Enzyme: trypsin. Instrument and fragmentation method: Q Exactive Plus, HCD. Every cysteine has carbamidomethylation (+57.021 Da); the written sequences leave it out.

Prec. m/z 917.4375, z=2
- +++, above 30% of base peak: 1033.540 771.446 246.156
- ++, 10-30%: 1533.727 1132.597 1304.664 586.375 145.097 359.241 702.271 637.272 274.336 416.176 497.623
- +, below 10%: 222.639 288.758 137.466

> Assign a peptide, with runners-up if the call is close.
TAQDNGDVDFGQNLIAR [99%]

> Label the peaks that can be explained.
1033.540 y9, 771.446 y7, 246.156 y2, 1533.727 y14, 1132.597 y10, 1304.664 y12, 586.375 y5, 145.097 a2, 359.241 y3, 702.271 b7, 416.176 b4